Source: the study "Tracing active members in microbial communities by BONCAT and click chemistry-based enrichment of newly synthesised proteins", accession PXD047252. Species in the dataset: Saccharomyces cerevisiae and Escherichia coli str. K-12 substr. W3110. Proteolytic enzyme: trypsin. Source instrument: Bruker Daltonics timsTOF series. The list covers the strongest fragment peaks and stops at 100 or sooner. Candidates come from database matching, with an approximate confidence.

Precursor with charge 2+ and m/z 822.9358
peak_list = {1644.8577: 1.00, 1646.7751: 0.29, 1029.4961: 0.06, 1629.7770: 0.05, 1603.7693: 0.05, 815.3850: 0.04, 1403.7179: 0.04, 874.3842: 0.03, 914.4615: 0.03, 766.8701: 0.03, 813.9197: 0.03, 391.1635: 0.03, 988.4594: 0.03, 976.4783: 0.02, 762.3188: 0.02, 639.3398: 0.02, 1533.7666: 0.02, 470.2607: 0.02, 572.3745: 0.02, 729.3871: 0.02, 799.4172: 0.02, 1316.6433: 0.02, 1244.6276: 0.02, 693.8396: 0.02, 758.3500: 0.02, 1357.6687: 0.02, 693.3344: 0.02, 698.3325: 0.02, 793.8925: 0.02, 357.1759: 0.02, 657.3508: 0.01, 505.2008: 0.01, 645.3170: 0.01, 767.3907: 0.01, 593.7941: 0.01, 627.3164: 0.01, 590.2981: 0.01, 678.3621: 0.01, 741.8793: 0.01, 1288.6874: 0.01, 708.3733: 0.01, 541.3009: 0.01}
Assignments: 572.37 -> y_6, 976.48 -> y_9 +EC(cam)D, 1288.69 -> y_12 +LAK, 1403.72 -> y_13 +D, 357.18 -> b_3 +LQD, 470.26 -> b_4 +L, 541.30 -> b_5 +A, 593.79 -> b_10++, 693.33 -> b_13++ +AGA, 693.84 -> y_13-NH3++, 813.92 -> prec-H2O++, 1644.86 -> prec
Match: LQDLAKEC(cam)DLAGAIK, 90%
Formula: C70H121N19O24S | Cleavages seen: 8 of 14 | Organism: Escherichia coli